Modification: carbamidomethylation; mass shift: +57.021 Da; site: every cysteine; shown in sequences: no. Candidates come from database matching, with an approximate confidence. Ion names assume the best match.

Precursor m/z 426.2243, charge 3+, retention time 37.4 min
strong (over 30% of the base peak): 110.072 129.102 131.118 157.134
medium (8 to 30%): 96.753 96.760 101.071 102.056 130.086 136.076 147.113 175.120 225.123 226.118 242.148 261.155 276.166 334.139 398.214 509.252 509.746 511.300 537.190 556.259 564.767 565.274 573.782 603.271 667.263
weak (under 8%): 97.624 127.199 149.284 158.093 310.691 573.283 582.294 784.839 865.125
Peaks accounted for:
* 101.07 = imm(Q)
* 110.07 = imm(H)
* 129.10 = y1-H2O
* 130.09 = y1-NH3
* 147.11 = y1
* 225.12 = b2-NH3
* 242.15 = b2
* 261.16 = y2
* 398.21 = y3
* 509.75 = y8-NH3++
* 511.30 = y4
* 573.78 = y9-NH3++
* 582.29 = y9++
Putative peptide: IQQCHVLHNK
Confidence: 0.99
Mods: only the fixed ones
Calculated mass: 1275.6506 Da
Precursor error: +0.3 ppm
Cleavages seen: 6 of 9
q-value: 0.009
Stretches of unproven order: Q3-V6

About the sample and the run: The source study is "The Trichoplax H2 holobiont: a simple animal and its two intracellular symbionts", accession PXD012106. Species of origin: Trichoplax sp. H2. Experimental condition: material: whole animals. Digestion: trypsin. MS instrument: Q Exactive | fragmentation: HCD.